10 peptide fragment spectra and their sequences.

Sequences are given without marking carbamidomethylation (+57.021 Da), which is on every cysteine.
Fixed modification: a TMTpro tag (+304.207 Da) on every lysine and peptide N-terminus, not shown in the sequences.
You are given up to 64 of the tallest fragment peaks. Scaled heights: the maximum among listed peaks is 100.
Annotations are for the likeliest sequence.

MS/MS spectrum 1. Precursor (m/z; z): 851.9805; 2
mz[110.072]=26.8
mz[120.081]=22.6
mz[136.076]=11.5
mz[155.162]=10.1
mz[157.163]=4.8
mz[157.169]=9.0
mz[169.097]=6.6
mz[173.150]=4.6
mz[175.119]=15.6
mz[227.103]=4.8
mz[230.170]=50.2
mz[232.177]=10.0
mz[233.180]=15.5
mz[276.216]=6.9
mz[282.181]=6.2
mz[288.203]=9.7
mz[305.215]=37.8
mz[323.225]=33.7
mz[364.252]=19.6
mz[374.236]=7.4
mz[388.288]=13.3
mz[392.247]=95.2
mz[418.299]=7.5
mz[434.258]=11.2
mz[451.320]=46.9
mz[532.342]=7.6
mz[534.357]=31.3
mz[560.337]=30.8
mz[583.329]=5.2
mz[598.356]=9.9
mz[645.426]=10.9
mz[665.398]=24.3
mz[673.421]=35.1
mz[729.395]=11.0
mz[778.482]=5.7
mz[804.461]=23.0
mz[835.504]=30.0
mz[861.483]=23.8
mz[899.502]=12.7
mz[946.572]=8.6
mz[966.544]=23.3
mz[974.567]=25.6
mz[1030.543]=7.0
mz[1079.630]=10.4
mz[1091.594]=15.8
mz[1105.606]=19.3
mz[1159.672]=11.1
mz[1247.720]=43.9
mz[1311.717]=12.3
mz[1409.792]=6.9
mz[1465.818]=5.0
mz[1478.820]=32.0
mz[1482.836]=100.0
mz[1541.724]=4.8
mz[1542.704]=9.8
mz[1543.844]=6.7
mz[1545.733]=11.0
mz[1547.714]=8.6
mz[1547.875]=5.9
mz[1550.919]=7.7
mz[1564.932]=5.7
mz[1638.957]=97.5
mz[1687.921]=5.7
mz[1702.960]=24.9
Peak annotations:
  282.181 int. PAL
  305.215 tag ion
  364.252 a(1)
  392.247 b(1)
  451.320 y(1)
  532.342 a(3)
  534.357 y(2)-CH4SO
  560.337 b(3)
  583.329 int. PALMGL
  598.356 y(2)
  645.426 a(4)
  665.398 y(3)-CH4SO
  673.421 b(4)
  729.395 y(3)
  778.482 y(4)-CH4SO
  804.461 b(5)
  835.504 y(5)-CH4SO
  861.483 b(6)
  899.502 y(5)
  946.572 a(7)
  966.544 y(6)-CH4SO
  974.567 b(7)
  1030.543 y(6)
  1079.630 y(7)-CH4SO
  1105.606 b(8)
  1247.720 y(9)-CH4SO
  1311.717 y(9)
  1702.960 prec
Peptide: SPALMGLMM[Oxidation]K
How sure: 99%
Chemical formula: C62[13C]14H133N13[15N]4O19S3 | Monoisotopic mass: 1701.9477 Da | Intensity explained: 51% | Bond coverage: 8 of 9 | Precursor neutral mass: 1701.946 Da

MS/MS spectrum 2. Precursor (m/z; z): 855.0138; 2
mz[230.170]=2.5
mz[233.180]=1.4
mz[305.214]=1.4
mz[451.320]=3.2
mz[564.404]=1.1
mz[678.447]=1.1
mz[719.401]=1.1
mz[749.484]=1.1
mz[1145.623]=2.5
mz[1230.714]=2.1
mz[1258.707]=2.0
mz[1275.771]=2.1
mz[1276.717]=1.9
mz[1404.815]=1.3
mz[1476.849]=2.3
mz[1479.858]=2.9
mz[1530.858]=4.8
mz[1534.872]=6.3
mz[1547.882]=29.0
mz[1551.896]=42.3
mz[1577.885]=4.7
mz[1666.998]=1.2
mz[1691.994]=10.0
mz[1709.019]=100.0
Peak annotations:
  305.214 tag ion
  451.320 y(1)
  564.404 y(2)
  678.447 y(3)
  719.401 b(3)
  749.484 y(4)
  1145.623 b(7)
  1230.714 a(8)
  1258.707 b(8)
  1275.771 y(8)
  1709.019 prec
Peptide: EREQLANLK
How sure: 90%
Chemical formula: C62[13C]14H131N17[15N]4O22 | Monoisotopic mass: 1708.0129 Da | Intensity explained: 52% | Bond coverage: 6 of 8 | Precursor neutral mass: 1708.013 Da

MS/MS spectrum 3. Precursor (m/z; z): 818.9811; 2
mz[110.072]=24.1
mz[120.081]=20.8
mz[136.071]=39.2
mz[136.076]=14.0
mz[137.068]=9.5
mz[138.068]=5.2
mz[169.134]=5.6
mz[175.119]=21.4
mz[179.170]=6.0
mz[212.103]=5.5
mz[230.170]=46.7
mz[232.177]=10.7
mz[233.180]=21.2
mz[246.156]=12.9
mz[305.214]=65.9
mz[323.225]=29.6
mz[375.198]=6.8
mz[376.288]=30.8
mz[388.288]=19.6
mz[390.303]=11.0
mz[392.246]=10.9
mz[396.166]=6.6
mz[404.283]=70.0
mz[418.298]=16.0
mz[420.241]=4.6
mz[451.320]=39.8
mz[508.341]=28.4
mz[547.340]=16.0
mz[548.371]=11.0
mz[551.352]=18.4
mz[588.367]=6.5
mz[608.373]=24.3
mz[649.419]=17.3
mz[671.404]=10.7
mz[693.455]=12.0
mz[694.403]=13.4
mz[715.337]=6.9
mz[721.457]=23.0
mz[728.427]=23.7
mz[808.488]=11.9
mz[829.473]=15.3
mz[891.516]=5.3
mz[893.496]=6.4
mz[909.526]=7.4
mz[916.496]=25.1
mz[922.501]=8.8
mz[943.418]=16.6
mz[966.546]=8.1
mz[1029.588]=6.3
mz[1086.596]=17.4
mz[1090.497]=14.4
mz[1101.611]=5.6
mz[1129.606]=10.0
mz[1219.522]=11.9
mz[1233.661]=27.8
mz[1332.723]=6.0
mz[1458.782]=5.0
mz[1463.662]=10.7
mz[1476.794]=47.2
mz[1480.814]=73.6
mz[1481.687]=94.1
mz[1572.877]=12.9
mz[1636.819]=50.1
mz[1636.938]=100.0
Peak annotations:
  120.081 immonium F
  136.076 immonium Y
  305.214 tag ion
  376.288 a(1)
  404.283 b(1)
  451.320 y(1)
  508.341 y(2)
  551.352 b(2)
  608.373 b(3)
  671.404 y(3)
  721.457 b(4)
  728.427 y(4)
  808.488 b(5)
  829.473 y(5)
  891.516 b(6)-H2O
  909.526 b(6)
  916.496 y(6)
  966.546 b(7)
  1029.588 y(7)
  1086.596 y(8)
  1129.606 b(8)
Peptide: VFGLSTGYGK
How sure: 99%
Chemical formula: C64[13C]14H123N13[15N]4O20 | Monoisotopic mass: 1635.9481 Da | Intensity explained: 35% | Bond coverage: 9 of 9 | Precursor neutral mass: 1635.948 Da

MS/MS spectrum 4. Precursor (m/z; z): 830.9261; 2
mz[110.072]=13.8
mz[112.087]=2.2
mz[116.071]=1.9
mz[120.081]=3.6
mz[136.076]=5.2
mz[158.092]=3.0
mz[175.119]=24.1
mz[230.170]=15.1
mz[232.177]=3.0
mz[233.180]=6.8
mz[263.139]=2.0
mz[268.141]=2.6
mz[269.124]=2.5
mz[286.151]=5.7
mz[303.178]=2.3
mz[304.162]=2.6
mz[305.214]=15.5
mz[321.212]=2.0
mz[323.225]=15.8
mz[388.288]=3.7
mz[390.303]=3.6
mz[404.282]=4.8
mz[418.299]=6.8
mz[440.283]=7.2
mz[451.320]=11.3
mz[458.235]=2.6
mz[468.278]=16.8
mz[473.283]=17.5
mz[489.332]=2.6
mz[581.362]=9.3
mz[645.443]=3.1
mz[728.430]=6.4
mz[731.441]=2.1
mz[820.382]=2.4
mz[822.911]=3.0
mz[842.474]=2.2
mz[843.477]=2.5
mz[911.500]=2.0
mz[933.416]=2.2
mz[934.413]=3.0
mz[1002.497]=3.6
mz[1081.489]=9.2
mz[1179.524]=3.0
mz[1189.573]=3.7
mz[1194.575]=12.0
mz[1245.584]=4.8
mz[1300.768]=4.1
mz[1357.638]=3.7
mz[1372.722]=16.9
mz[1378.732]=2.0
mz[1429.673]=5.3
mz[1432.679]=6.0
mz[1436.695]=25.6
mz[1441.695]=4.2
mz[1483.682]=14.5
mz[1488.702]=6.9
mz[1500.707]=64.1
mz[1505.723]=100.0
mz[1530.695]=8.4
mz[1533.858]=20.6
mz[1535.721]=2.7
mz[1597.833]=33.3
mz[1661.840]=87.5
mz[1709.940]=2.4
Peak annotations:
  112.087 immonium R-NH3
  120.081 immonium F
  136.076 immonium Y
  158.092 y(1)-NH3
  175.119 y(1)
  286.151 y(2)-NH3
  303.178 y(2)
  305.214 tag ion
  440.283 a(1)
  468.278 b(1)
  473.283 y(4)
  581.362 b(2)
  728.430 b(3)
  842.474 b(4)
  933.416 y(8)
  1002.497 b(5)
  1245.584 b(8)
Peptide: YLFNCGEGIQR
How sure: 99%
Chemical formula: C67[13C]7H114N18[15N]2O21S | Monoisotopic mass: 1659.8364 Da | Intensity explained: 19% | Bond coverage: 9 of 10 | Precursor neutral mass: 1659.838 Da

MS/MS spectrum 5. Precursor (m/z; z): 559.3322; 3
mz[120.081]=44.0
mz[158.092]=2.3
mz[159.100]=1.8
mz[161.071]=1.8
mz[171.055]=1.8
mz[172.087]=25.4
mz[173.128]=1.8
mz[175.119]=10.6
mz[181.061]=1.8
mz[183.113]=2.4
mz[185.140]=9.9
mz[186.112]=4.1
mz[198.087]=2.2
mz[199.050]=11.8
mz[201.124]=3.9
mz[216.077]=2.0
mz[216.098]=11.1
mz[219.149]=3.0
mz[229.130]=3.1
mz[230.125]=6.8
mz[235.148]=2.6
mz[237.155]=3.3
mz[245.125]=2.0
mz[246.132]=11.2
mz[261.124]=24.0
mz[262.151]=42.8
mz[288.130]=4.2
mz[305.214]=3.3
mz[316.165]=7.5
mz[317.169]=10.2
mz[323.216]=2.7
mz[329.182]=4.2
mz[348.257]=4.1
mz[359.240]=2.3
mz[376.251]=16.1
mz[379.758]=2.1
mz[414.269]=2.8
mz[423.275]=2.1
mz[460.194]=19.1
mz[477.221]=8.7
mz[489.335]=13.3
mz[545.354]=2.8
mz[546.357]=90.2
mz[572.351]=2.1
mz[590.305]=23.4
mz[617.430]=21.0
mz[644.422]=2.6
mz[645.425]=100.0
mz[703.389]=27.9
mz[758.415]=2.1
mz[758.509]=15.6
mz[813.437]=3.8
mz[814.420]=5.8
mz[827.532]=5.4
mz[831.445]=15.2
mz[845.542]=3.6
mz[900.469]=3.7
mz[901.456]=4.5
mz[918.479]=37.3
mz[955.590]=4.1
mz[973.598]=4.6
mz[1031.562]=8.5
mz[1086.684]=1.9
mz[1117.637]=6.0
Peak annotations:
  120.081 immonium F
  158.092 y(1)-NH3
  175.119 y(1)
  305.214 tag ion
  329.182 int. QSI
  546.357 b(2)
  590.305 y(5)
  703.389 y(6)
  955.590 b(6)-H2O
  973.598 b(6)
  1086.684 b(7)
Peptide: LQSILNLGNFPR
How sure: 90%
Chemical formula: C70[13C]7H127N19[15N]2O20 | Monoisotopic mass: 1674.9742 Da | Intensity explained: 30% | Bond coverage: 4 of 11 | Precursor neutral mass: 1674.975 Da

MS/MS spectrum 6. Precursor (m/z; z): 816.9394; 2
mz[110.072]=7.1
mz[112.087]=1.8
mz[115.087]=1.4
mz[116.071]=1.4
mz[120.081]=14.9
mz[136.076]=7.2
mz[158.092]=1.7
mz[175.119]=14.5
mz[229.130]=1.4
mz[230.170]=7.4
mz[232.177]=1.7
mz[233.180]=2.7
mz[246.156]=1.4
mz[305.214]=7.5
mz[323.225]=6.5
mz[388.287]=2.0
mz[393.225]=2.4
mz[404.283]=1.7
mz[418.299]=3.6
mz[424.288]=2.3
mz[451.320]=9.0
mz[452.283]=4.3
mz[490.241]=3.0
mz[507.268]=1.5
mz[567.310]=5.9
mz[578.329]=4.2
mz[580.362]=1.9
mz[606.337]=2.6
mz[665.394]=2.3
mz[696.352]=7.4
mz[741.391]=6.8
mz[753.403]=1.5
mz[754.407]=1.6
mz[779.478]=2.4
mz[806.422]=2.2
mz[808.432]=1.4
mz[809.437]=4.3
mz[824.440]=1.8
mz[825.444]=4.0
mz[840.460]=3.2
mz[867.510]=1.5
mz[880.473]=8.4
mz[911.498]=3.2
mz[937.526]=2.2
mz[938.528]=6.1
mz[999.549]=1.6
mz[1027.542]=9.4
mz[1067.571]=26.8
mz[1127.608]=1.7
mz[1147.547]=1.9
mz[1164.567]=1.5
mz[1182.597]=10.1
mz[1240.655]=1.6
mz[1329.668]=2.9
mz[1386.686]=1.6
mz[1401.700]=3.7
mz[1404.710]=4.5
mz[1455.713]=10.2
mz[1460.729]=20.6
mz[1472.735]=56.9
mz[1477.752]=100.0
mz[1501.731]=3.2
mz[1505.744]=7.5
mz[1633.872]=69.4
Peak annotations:
  112.087 immonium R-NH3
  120.081 immonium F
  158.092 y(1)-NH3
  175.119 y(1)
  229.130 y(2)-NH3
  246.156 y(2)
  305.214 tag ion
  393.225 y(3)
  424.288 a(1)
  452.283 b(1)
  490.241 y(4)-NH3
  507.268 y(4)
  567.310 b(2)
  606.337 y(5)
  696.352 b(3)
  753.403 y(6)
  808.432 prec-NH3 2+
  809.437 b(4)
  824.440 y(7)
  880.473 b(5)
  937.526 y(8)
  999.549 a(6)
  1027.542 b(6)
  1164.567 y(10)-NH3
  1240.655 b(8)
Peptide: FDEIAFVNFAR
How sure: 99%
Chemical formula: C71[13C]7H114N16[15N]2O20 | Monoisotopic mass: 1631.8632 Da | Intensity explained: 20% | Bond coverage: 10 of 10 | Precursor neutral mass: 1631.864 Da

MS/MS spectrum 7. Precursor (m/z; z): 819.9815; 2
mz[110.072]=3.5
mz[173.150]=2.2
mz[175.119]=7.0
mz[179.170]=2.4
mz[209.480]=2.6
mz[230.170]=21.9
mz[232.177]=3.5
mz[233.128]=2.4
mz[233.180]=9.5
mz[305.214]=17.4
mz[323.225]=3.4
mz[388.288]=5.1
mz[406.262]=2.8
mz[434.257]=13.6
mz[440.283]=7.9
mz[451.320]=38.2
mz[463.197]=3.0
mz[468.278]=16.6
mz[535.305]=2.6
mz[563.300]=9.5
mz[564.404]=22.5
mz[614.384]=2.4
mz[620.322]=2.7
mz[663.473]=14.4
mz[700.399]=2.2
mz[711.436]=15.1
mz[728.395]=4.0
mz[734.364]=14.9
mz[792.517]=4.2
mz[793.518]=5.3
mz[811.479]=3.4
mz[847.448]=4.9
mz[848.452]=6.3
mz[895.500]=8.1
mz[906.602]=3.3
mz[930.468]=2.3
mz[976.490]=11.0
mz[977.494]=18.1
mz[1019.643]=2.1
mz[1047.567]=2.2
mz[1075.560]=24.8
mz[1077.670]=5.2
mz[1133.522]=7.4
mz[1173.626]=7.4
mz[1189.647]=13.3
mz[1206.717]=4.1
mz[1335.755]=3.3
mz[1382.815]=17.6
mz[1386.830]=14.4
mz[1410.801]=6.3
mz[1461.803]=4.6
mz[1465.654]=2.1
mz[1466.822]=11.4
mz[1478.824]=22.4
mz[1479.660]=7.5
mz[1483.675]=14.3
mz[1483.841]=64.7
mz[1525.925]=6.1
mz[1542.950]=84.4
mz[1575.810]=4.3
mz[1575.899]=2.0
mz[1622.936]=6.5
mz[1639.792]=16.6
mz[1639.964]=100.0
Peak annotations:
  305.214 tag ion
  406.262 a(1)
  434.257 b(1)
  451.320 y(1)
  535.305 a(2)
  563.300 b(2)
  564.404 y(2)
  620.322 b(3)
  663.473 y(3)
  734.364 b(4)
  792.517 y(4)
  847.448 b(5)
  976.490 b(6)
  1019.643 y(6)
  1047.567 a(7)
  1075.560 b(7)
Peptide: EEGNLEVLK
How sure: 99%
Chemical formula: C60[13C]14H125N13[15N]4O23 | Monoisotopic mass: 1637.9485 Da | Intensity explained: 24% | Bond coverage: 8 of 8 | Precursor neutral mass: 1637.948 Da

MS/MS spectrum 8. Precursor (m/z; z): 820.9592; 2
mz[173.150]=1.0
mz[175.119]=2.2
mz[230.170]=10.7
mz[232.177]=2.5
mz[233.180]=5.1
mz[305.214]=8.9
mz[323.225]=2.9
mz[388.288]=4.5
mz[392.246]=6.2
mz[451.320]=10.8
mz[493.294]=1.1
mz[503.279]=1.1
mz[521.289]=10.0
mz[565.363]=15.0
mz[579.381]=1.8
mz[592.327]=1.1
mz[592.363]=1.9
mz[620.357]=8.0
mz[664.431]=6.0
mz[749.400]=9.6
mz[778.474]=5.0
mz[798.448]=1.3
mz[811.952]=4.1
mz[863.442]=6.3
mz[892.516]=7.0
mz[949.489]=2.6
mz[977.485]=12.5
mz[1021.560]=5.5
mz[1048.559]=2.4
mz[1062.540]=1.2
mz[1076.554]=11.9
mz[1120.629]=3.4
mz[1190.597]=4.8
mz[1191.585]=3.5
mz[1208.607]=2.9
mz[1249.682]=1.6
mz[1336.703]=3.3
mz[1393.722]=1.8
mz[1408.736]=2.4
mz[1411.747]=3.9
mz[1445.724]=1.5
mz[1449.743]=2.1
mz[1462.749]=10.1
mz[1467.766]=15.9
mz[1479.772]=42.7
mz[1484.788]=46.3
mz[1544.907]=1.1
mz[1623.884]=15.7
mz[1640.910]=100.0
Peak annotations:
  305.214 tag ion
  392.246 b(1)
  451.320 y(1)
  493.294 a(2)
  503.279 b(2)-H2O
  521.289 b(2)
  565.363 y(2)
  592.363 a(3)
  620.357 b(3)
  664.431 y(3)
  749.400 b(4)
  778.474 y(4)
  811.952 prec-H2O 2+
  863.442 b(5)
  892.516 y(5)
  949.489 a(6)
  977.485 b(6)
  1021.560 y(6)
  1048.559 a(7)
  1076.554 b(7)
  1120.629 y(7)
  1190.597 b(8)
  1249.682 y(8)
  1640.910 prec
Peptide: SEVENNVNK
How sure: 99%
Chemical formula: C57[13C]14H119N15[15N]4O24 | Monoisotopic mass: 1639.9026 Da | Intensity explained: 57% | Bond coverage: 8 of 8 | Precursor neutral mass: 1639.904 Da

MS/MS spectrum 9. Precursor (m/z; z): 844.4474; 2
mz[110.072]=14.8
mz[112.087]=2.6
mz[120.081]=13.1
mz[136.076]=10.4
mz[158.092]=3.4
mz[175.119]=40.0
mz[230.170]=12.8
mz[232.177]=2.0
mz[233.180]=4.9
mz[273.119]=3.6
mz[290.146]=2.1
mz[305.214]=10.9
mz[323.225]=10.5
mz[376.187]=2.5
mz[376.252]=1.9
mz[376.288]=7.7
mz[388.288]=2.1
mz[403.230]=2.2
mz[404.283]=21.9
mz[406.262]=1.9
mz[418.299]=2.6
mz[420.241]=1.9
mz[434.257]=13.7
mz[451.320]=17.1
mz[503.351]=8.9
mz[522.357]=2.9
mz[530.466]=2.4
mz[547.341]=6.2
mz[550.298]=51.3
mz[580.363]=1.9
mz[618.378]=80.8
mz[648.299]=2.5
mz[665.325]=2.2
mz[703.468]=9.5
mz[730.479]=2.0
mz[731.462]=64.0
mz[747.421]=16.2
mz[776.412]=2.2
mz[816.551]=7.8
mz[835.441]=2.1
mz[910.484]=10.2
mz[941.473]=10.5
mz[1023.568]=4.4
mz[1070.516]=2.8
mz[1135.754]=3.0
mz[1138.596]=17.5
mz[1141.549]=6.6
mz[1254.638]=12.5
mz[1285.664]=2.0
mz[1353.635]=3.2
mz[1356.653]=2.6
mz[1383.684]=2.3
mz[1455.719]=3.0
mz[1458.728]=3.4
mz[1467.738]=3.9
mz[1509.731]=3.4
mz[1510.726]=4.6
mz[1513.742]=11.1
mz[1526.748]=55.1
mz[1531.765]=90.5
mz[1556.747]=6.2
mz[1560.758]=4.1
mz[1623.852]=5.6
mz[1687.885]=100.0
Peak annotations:
  112.087 immonium R-NH3
  120.081 immonium F
  136.076 immonium Y
  158.092 y(1)-NH3
  175.119 y(1)
  273.119 y(2)-NH3
  290.146 y(2)
  305.214 tag ion
  376.187 int. IDF
  403.230 y(3)
  406.262 a(1)
  434.257 b(1)
  547.341 b(2)
  550.298 y(4)
  618.378 b(3)
  648.299 y(5)-NH3
  665.325 y(5)
  747.421 b(4)
  835.441 prec-H2O 2+
  910.484 b(5)
  941.473 y(7)
  1023.568 b(6)
  1070.516 y(8)
  1138.596 b(7)
  1141.549 y(9)
  1254.638 y(10)
  1285.664 b(8)
  1687.885 prec
Peptide: ELAEYIDFLDR
How sure: 99%
Chemical formula: C71[13C]7H119N15[15N]2O24 | Monoisotopic mass: 1686.8789 Da | Intensity explained: 52% | Bond coverage: 10 of 10 | Precursor neutral mass: 1686.880 Da

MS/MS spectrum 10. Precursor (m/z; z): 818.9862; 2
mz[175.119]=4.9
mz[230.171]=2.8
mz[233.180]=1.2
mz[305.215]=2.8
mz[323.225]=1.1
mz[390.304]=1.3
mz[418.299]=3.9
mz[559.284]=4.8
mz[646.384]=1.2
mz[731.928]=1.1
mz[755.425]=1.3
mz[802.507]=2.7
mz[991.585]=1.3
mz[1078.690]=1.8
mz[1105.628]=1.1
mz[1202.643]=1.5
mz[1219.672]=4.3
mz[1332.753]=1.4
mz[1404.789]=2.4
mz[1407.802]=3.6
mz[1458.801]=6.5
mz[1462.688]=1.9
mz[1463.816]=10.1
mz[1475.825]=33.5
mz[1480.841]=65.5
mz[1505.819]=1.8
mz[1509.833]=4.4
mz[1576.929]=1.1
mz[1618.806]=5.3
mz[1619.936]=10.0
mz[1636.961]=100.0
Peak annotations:
  175.119 y(1)
  305.215 tag ion
  390.304 a(1)
  418.299 b(1)
  559.284 y(5)
  646.384 b(3)
  731.928 b(8) 2+
  991.585 y(6)
  1078.690 b(4)
  1105.628 y(7)
  1202.643 y(8)-NH3
  1219.672 y(8)
  1636.961 prec
Peptide: INNKPTGER
How sure: 90%
Chemical formula: C58[13C]14H123N17[15N]4O21 | Monoisotopic mass: 1635.9553 Da | Intensity explained: 45% | Bond coverage: 5 of 8 | Precursor neutral mass: 1635.958 Da

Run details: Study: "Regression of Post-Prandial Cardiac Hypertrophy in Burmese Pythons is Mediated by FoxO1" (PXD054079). The sample comes from Python bivittatus. The proteins underwent trypsin digestion. These spectra were measured on Q Exactive HF-X. These are deconvoluted peaks, so an ion of higher charge, the precursor included, can appear at its 1+ m/z.